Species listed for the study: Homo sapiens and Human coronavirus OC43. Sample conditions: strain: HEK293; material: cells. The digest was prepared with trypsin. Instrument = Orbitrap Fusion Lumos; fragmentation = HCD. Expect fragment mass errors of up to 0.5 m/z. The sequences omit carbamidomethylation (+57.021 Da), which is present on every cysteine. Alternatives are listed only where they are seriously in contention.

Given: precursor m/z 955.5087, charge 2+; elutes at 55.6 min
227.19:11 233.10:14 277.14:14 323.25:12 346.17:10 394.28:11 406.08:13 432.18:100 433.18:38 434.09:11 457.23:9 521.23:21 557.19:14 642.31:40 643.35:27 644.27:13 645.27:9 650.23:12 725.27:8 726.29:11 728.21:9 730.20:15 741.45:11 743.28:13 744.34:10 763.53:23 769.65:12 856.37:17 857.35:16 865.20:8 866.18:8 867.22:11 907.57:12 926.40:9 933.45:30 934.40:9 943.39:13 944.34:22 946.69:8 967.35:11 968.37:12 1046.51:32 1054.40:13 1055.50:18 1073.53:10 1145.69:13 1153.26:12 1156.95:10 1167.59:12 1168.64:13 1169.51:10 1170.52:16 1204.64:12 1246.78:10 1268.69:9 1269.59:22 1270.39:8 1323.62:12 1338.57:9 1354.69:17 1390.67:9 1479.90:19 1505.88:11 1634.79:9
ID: PPQAYSVLSPEVPLPGMK
Estimated confidence: very high, 99%
Formula: C88H140N20O25S
Mass error: +0.5 ppm
Intensity explained: 36%
Bond coverage: 9 of 17
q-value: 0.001
Organism: Homo sapiens
Order not fixed by the main ion series: P1-A4, P10-E11, P13-L14, P15-K18
Ion assignments: y4 = 432.18, y6 = 642.31, y7 = 741.45, y9 = 967.35, y10 = 1054.40, y11 = 1167.59, b4 = 394.28, b5 = 557.19, b6 = 644.27, b7 = 743.28, b8 = 856.37, b9 = 943.39, b12 = 1268.69, b7-H2O = 725.27, b7-NH3 = 726.29, b9-NH3 = 926.40, parent-H2O²⁺ = 946.69, y4 iso1 = 433.18